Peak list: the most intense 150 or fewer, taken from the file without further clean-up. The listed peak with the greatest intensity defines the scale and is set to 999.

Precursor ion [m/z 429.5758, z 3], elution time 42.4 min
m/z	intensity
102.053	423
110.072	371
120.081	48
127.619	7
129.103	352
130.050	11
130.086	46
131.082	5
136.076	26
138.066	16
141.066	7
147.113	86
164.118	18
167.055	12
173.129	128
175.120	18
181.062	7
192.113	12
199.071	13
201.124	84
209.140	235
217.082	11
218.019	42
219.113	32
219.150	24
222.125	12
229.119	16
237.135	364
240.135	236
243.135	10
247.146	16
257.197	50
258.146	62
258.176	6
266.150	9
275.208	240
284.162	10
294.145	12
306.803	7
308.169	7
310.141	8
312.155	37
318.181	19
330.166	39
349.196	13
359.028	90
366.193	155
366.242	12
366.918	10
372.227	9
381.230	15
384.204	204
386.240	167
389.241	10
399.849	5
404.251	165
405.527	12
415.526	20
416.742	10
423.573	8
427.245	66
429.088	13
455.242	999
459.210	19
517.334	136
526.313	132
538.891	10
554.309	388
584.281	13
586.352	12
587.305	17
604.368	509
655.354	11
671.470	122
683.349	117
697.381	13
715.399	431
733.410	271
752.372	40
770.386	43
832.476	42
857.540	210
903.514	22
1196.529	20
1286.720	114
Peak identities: 110.072 -> imm(H), 120.081 -> imm(F), 129.103 -> y1-H2O, 130.086 -> y1-NH3, 147.113 -> y1, 173.129 -> int(SI-CO), 199.071 -> int(ES-H2O), 201.124 -> int(SI), 209.140 -> a2, 217.082 -> int(ES), 219.113 -> int(FA), 219.150 -> int(VF-CO), 229.119 -> int(VE), 237.135 -> b2, 240.135 -> int(EK-H2O), 243.135 -> int(IE), 247.146 -> int(VF), 257.197 -> y2-H2O, 258.146 -> int(EK), 275.208 -> y2, 312.155 -> int(ESI-H2O), 318.181 -> int(VFA), 330.166 -> int(ESI), 366.193 -> b3-H2O, 384.204 -> b3, 386.240 -> y3-H2O, 404.251 -> y3, 416.742 -> y7²⁺, 423.573 -> precursor-H2O³⁺, 427.245 -> a4, 455.242 -> b4, 459.210 -> int(ESIE), 517.334 -> y4, 526.313 -> a5, 554.309 -> b5, 586.352 -> y5-H2O, 604.368 -> y5, 655.354 -> a6, 683.349 -> b6, 715.399 -> y6-H2O, 733.410 -> y6, 752.372 -> b7-H2O, 770.386 -> b7, 832.476 -> y7, 903.514 -> y8, 1286.720 -> precursor
Match: HVFAVESIEKK, 0.99
Modified residues: none
Calculated monoisotopic mass: 1285.7030 Da
Precursor error: +2.0 ppm
Source protein: E3 SUMO-protein ligase CBX4 (CBX4, O00257)
Location: 9-19
Observed mass: 1285.706 Da
Order taken from the database: H1-V2

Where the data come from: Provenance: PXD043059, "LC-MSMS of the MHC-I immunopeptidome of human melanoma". The sample is from Homo sapiens. Recorded for this sample: extract: MHC class I immunoprecipitated peptides. Enzyme field: none; sample not digested. The instrument was orbitrap.